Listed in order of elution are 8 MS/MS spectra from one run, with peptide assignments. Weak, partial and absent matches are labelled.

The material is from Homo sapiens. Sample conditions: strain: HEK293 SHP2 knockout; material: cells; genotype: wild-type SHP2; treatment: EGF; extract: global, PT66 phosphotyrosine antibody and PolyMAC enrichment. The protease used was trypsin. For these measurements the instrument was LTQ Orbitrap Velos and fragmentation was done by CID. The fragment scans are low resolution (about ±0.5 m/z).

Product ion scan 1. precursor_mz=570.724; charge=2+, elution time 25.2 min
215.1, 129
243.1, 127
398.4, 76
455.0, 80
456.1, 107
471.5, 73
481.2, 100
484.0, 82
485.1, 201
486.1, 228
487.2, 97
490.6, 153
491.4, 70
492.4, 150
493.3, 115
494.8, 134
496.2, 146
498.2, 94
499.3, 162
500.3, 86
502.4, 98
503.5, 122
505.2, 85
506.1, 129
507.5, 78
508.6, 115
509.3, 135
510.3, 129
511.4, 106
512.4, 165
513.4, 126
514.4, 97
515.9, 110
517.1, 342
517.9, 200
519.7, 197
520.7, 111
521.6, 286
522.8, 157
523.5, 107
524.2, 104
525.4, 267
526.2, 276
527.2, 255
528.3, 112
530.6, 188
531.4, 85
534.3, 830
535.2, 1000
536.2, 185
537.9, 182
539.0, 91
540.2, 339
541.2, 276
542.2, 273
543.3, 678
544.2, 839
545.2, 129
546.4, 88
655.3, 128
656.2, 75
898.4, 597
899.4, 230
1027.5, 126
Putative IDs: unidentified

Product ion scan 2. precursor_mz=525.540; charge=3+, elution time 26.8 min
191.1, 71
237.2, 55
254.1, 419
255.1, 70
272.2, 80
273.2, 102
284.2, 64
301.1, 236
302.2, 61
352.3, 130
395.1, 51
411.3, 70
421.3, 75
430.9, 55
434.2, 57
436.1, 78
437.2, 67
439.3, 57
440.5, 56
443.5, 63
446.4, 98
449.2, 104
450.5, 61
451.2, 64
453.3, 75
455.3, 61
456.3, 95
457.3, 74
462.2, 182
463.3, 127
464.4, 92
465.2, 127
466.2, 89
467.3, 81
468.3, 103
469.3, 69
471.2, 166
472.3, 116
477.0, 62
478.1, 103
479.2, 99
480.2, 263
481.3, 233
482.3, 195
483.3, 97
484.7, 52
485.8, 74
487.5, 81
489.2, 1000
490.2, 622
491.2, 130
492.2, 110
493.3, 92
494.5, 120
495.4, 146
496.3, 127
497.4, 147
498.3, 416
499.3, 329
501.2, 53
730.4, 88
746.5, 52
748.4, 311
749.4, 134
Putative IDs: unidentified

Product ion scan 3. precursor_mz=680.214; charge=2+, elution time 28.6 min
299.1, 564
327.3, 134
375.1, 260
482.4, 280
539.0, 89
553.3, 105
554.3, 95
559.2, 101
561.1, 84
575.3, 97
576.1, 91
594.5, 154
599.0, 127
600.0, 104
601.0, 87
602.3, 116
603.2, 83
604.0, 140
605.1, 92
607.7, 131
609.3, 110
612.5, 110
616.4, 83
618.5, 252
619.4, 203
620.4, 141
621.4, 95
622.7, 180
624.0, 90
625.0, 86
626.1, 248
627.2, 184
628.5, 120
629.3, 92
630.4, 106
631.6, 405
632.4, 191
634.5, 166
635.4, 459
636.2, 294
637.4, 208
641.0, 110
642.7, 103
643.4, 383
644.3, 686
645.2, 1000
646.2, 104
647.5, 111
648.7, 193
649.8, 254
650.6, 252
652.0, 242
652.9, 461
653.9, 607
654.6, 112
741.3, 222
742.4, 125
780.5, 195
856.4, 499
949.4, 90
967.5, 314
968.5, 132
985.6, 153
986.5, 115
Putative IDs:
1) Y(ph)MEDSTY(ph)YK	55%
2) Y(ph)MEDSTYY(ph)K	20%
3) Y(ph)MEDST(ph)YYK	20%
Protein match: Focal adhesion kinase 1 (PTK2, Q05397)
Annotation under the best match: 375.1 is b2; 553.3 is y3; 741.3 is y5; 742.4 is y5 M+1; 856.4 is y6

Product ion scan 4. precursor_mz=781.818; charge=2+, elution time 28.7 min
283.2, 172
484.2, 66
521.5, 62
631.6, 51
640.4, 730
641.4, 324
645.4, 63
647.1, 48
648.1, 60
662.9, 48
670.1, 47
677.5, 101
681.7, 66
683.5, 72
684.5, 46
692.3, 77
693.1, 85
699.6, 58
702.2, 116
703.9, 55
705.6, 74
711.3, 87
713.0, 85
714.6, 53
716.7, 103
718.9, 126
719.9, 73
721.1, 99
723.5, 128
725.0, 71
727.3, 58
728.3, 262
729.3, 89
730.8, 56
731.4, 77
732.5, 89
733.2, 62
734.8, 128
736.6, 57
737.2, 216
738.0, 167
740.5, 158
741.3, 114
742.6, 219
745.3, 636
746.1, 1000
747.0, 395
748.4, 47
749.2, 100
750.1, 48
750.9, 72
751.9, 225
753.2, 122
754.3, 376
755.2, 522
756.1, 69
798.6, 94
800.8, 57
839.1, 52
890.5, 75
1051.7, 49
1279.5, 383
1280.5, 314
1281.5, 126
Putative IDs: no reliable match

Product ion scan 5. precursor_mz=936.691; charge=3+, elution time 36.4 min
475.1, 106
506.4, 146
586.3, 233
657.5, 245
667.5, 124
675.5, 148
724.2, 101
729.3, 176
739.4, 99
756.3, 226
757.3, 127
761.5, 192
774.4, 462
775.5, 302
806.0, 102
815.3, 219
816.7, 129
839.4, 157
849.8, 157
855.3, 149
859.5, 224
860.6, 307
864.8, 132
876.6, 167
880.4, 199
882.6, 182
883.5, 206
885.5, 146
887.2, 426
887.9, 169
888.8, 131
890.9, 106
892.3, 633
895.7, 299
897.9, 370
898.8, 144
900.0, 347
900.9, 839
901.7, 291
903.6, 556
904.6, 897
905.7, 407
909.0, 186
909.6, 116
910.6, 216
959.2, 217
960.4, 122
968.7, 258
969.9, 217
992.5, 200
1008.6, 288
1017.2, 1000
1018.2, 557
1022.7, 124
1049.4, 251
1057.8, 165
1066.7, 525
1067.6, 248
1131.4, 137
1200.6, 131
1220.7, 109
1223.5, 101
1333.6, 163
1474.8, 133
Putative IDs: no confident match

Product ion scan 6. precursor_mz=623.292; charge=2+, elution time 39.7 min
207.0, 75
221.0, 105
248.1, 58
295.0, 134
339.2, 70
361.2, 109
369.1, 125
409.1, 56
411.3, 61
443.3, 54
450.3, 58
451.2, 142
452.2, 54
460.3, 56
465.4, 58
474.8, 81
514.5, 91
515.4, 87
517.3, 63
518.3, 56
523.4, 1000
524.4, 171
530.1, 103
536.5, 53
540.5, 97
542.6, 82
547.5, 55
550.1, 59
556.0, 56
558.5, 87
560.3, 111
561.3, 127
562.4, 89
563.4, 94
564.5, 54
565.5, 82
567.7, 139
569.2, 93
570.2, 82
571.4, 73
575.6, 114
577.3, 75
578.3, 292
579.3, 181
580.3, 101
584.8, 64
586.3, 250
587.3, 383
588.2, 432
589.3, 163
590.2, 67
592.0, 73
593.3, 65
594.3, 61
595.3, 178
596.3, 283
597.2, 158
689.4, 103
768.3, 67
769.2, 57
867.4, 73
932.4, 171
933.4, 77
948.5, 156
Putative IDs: unidentified

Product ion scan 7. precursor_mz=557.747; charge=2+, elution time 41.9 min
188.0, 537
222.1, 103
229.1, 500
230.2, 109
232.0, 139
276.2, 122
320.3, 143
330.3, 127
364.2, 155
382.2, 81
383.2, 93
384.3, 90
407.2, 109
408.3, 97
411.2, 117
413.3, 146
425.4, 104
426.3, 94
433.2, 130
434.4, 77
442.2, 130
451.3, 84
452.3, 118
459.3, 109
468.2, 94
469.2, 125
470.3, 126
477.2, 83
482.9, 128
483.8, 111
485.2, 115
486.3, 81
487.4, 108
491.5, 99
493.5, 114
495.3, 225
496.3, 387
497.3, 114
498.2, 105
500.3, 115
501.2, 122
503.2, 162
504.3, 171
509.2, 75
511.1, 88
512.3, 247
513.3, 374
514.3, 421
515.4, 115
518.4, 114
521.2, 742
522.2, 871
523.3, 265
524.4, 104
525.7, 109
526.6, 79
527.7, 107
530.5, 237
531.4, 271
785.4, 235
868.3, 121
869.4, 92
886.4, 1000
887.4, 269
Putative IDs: no peptide assigned

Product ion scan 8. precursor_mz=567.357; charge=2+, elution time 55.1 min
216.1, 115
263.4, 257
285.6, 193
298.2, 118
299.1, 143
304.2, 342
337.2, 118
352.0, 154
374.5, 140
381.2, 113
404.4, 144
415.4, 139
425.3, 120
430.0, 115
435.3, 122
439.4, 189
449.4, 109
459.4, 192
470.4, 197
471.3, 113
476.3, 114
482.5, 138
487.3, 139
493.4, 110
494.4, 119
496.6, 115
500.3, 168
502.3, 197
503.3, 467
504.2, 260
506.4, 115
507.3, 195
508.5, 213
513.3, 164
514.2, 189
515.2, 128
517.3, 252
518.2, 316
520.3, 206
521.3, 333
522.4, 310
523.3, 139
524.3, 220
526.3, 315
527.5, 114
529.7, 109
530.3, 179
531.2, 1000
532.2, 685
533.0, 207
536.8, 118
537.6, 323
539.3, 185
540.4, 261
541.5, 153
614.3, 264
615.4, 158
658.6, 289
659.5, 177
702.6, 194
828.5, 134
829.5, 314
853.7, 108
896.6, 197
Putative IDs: no confident match